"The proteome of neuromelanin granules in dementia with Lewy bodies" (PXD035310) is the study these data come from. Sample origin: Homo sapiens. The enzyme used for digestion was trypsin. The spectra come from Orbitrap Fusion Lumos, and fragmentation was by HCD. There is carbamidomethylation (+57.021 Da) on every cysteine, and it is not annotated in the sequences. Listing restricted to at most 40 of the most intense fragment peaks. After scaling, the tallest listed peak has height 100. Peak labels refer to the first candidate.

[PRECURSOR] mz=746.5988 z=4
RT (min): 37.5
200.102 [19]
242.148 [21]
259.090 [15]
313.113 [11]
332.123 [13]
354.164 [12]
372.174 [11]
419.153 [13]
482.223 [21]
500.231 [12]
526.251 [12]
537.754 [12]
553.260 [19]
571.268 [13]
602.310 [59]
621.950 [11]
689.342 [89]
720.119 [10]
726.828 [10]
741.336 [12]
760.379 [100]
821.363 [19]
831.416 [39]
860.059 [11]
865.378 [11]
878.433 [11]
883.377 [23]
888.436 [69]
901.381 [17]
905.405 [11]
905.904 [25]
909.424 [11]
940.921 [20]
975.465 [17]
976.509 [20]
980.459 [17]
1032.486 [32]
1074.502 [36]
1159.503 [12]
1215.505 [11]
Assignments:
602.310	y6
689.342	y7
760.379	y8
831.416	y9
888.436	y10
975.465	y11
1032.486	y12
259.090	b2
372.174	b3
500.231	b4
571.268	b5
901.381	b9
821.363	b16²⁺
905.405	b18²⁺
940.921	b19²⁺
354.164	b3-H2O
482.223	b4-H2O
553.260	b5-H2O
883.377	b9-H2O
200.102	internal-QA
242.148	internal-LQ
Match: EELQAN[Deamidated]GSAPAADKEEPAAAGSGAASPSAAEK (confidence 0.80)
Neutral mass: 2982.366 Da